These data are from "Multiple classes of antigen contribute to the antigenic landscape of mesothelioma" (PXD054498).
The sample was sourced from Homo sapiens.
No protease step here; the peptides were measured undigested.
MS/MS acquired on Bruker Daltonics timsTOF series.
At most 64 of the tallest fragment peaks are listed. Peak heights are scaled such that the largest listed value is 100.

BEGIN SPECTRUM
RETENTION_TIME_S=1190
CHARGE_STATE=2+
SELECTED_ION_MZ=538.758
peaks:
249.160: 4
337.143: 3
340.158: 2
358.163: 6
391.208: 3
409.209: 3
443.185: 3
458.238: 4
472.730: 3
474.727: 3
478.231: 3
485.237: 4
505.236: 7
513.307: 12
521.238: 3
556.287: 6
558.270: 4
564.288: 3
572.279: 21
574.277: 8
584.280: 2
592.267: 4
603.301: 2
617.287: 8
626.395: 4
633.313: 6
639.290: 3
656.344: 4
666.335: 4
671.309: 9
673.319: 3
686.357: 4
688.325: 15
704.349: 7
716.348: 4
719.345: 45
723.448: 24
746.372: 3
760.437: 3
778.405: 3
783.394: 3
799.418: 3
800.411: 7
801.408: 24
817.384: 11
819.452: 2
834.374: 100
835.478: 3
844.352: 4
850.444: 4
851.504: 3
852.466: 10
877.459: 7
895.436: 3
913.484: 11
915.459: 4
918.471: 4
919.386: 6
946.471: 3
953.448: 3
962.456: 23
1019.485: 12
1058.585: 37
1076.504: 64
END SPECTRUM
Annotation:
| m/z | ion |
|---|---|
| 572.279 | y4 |
| 719.345 | y5 +F |
| 834.374 | y6 +D |
| 962.456 | y7 +K |
| 1019.485 | y8 +G |
| 358.163 | b4 |
| 505.236 | b5 +F |
| 592.267 | b6 +S |
| 895.436 | b8 +FR |
| 472.730 | y7-H2O^2 |
| 340.158 | b4-H2O |
| 1076.504 | precursor |
| 391.208 | internal-SFR |
| 478.231 | internal-KDFS |
Suggested sequence: GGKDFSFRY
How sure: confident
Close rivals: none
Modifications: none | Calculated monoisotopic mass: 1075.5087 Da | Matched intensity: 48% | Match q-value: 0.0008 | Protein: Atlastin-3 (ATL3, Q6DD88) | Protein positions: 405-413 | Measured neutral mass: 1075.501 Da | Order not shown by the fragments: F7-R8